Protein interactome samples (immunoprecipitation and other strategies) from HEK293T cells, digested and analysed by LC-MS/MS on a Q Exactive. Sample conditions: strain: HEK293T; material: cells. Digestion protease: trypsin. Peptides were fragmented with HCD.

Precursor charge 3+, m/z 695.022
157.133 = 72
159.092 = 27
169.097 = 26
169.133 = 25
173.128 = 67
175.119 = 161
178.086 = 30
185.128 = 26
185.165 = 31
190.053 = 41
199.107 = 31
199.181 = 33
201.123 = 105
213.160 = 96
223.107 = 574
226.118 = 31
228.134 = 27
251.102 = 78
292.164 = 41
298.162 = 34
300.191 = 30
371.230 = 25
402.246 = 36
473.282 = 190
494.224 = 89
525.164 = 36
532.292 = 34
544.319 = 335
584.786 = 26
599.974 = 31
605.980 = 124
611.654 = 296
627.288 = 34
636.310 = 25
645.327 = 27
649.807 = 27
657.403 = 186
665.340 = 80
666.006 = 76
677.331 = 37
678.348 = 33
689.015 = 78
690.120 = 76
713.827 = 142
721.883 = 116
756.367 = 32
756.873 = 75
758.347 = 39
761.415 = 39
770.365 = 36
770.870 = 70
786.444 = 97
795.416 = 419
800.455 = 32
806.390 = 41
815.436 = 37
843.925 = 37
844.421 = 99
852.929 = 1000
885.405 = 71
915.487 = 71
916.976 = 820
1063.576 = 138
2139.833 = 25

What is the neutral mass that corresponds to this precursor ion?
It comes to 2082.044 Da, via (m/z − 1.00728) × 3.

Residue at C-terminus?
The residue is arginine (R).

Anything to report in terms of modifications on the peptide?
No, none.

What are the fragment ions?
852.929  y14²⁺
916.976  y15²⁺
223.107  a2
795.416  y13²⁺
544.319  y5
611.654  y15³⁺
473.282  y4
657.403  y6
175.119  y1
713.827  b11²⁺
721.883  y12²⁺
844.421  y14-NH3²⁺
786.444  y7
494.224  b4
665.340  y11²⁺
689.015  precursor-H2O³⁺
251.102  b2
666.006  y16³⁺
157.133  internal IA-CO
915.487  y8
292.164  internal YK
843.925  y14-H2O²⁺
402.246  y3
770.365  b12²⁺
228.134  internal QV
584.786  b9²⁺
185.128  internal IA

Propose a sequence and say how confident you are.
SYKDFLREEEEIAAQVR, probability 99%